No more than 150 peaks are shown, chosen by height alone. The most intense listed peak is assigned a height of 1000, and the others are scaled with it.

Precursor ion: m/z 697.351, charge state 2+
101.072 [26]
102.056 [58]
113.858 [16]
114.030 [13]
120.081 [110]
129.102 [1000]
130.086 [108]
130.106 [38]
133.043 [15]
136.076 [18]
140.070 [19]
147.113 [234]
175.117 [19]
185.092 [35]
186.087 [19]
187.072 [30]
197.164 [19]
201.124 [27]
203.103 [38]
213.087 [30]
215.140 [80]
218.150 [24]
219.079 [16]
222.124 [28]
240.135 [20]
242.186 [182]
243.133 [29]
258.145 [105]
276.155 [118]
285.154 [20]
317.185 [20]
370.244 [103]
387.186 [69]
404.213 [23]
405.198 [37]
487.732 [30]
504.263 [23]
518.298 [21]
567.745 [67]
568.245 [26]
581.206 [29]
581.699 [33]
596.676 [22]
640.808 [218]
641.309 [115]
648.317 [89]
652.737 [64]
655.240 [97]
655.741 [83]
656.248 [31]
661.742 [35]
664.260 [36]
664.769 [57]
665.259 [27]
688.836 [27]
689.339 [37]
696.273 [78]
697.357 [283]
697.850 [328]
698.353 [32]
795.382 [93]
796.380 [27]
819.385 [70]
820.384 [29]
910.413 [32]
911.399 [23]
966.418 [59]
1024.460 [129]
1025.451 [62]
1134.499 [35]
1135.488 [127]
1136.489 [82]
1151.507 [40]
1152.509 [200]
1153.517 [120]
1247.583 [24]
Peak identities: 147.113 = y1 +K, 276.155 = y2 +E, 405.198 = y3 +E, 504.263 = y4 +V, 648.317 = y6 +GS, 795.382 = y7 +F, 910.413 = y8 +D, 1024.460 = y9 +N, 1152.509 = y10 +Q, 640.808 = y11^2 +K, 242.186 = b2 +LK, 370.244 = b3 +Q, 1247.583 = b11, 129.102 = y1-H2O, 130.086 = y1-NH3, 258.145 = y2-H2O, 387.186 = y3-H2O, 1134.499 = y10-H2O, 1135.488 = y10-NH3, 688.836 = p-NH3^2, 101.072 = imm. Q, 102.056 = imm. E, 120.081 = imm. F, 130.106 = y1-H2O+i, 641.309 = y11^2+i, 689.339 = p-NH3^2+i, 796.380 = y7+i, 1136.489 = y10-NH3+i, 1153.517 = y10+i
Peptide candidates:
* LKQNDFGSVEEK - very strong
PTMs: none; Formula: C60H96N16O22; Theoretical neutral mass: 1392.6885 Da; Intensity explained: 62%; Order taken from the database: G7-S8

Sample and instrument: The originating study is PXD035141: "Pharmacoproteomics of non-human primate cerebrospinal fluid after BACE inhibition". Organism(s): Macaca mulatta. Conditions of this sample: material: cerebrospinal fluid. The proteins had been digested by trypsin. Instrument: Q Exactive (fragmentation by HCD).